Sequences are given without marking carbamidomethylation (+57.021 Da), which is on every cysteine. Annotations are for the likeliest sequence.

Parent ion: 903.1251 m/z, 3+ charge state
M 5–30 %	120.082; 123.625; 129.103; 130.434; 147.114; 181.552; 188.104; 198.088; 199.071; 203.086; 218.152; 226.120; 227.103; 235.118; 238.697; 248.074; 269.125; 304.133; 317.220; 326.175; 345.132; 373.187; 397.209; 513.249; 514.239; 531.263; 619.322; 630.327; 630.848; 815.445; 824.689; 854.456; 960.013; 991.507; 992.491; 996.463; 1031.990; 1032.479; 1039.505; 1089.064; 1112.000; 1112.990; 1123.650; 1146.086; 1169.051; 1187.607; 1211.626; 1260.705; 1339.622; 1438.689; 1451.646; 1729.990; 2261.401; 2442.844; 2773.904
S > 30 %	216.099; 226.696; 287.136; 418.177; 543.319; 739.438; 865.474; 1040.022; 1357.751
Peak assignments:
  120.082 imm(F)
  129.103 y_1-H2O
  147.114 y_1
  188.104 a_2
  198.088 b_2-H2O
  199.071 b_2-NH3
  203.086 internal AM
  216.099 b_2
  218.152 y_2
  226.120 internal PQ
  227.103 internal PE
  235.118 internal PH
  269.125 b_3-H2O
  287.136 b_3
  304.133 internal TAM
  317.220 y_3
  326.175 internal IDP
  373.187 internal PQF
  397.209 internal PEVA
  418.177 b_4
  513.249 b_5-H2O
  514.239 b_5-NH3
  531.263 b_5
  543.319 y_5
  619.322 internal PHGVID
  630.327 b_6
  630.848 y_12(2+)
  739.438 y_7
  854.456 y_8
  865.474 y_16(2+)
  1089.064 y_20(2+)
  1123.650 y_11
  1260.705 y_12
  1357.751 y_13
Rank 1: NTAMLVCSTPQFPHGVIDPVPEVAK
Estimated confidence: very high
Alternative assignments: none found
Modifications: only the fixed ones; Elemental formula: C120H191N31O36S2; Calculated mass: 2706.3509 Da; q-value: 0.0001; Organism: Homo sapiens; Observed mass: 2706.353 Da; Stretches of unproven order: N1-T2, C7-T9, P10-F12, G15-I17, P19-V20, P21-E22

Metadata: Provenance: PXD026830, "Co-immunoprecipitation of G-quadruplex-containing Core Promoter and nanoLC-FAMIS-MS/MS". The sample analysed here came from Homo sapiens. Experimental condition: strain: HEK293T; material: nuclear extract; extract: pull-down with biotinylated G4-containing core promoter DNA; treatment: vehicle (DMSO). Protease used: trypsin. How were the spectra acquired? On Orbitrap Exploris 480, using HCD.